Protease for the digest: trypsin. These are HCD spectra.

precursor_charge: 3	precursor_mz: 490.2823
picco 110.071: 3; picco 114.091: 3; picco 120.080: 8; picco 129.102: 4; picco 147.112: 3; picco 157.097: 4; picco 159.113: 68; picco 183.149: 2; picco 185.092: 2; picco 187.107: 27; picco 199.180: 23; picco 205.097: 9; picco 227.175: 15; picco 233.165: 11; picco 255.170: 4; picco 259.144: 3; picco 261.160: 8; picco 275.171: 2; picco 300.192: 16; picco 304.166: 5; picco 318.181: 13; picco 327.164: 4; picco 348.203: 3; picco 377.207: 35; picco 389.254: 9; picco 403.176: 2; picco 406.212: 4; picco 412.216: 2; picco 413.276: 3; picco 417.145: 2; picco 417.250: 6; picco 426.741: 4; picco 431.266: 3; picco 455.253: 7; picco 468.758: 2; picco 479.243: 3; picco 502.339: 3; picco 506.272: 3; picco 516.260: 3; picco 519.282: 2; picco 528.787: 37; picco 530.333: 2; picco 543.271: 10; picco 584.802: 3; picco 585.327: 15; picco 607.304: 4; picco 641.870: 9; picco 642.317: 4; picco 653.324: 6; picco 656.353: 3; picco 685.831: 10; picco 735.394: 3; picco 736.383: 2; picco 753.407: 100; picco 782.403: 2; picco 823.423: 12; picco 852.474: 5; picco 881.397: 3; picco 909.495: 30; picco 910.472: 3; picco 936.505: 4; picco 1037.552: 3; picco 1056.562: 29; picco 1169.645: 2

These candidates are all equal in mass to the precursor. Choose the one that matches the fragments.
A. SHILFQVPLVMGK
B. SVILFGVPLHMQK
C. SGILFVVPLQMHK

SVILFGVPLHMQK, option B.

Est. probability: 0.99
Identified fragments: {"110.071": "H immonium", "120.080": "F immonium", "129.102": "y1-18", "147.112": "y1", "157.097": "int(GV)", "159.113": "a2", "187.107": "b2", "199.180": "int(IL-28)", "205.097": "int(FG)", "227.175": "int(IL)", "233.165": "int(LF-28)", "261.160": "int(LF)", "275.171": "y2", "300.192": "b3", "304.166": "int(FGV)", "318.181": "int(LFG)", "348.203": "int(PLH)", "377.207": "y6(2+)", "406.212": "y3", "413.276": "b4", "417.250": "int(LFGV)", "426.741": "y7(2+)", "431.266": "int(ILFG)", "455.253": "y8(2+)", "479.243": "int(PLHM)", "528.787": "y9(2+)", "543.271": "y4", "585.327": "y10(2+)", "607.304": "int(PLHMQ)", "641.870": "y11(2+)", "656.353": "y5", "736.383": "y6-17", "753.407": "y6", "852.474": "y7", "909.495": "y8", "1056.562": "y9", "1169.645": "y10"}